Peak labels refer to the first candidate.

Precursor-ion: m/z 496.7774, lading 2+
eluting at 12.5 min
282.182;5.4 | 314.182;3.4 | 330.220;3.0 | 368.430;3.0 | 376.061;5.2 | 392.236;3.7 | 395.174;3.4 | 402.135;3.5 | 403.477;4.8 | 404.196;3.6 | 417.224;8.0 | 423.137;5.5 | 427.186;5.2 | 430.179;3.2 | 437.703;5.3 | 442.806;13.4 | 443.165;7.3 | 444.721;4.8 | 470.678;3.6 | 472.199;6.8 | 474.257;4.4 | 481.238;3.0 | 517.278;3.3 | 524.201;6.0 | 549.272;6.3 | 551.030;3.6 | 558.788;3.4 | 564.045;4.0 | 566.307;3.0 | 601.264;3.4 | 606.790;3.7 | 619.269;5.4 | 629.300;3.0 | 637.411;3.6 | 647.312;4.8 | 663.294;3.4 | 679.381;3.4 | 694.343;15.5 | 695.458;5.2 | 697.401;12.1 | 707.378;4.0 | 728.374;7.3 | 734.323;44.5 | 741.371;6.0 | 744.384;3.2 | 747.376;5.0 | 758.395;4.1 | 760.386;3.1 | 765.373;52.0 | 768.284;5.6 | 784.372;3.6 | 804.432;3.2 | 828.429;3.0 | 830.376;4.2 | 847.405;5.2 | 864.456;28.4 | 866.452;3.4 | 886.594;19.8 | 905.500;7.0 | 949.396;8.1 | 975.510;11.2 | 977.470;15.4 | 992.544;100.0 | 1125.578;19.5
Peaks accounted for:
694.343: y6+
765.373: y7+
864.456: y8+
517.278: b5+
747.376: y7-H2O+
282.182: b3-NH3+
629.300: b6-NH3+
728.374: b7-NH3+
828.429: b8-H2O+
992.544: precursor+
First choice: KVAMSEVTK
Certainty: almost certain, 99%
Elemental formula: C42H77N11O14S | Mass error: +3.0 ppm | Intensity explained: 39% | Backbone bonds with an ion: 4 of 8 | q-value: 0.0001 | From protein: Sodium/proton antiporter, CPA1 family (SAMN05444388_103422, A0A1M5LDE2) | Species: Flavobacterium johnsoniae | Order not shown by the fragments: M4-S5, E6-K9

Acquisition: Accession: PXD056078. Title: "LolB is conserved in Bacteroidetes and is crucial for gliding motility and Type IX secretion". Sample: Flavobacterium johnsoniae. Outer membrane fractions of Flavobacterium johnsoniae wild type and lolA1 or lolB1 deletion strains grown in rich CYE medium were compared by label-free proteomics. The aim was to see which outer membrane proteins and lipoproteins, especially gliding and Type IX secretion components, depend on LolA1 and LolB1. Digestion: trypsin. Instrument of acquisition: timsTOF Pro.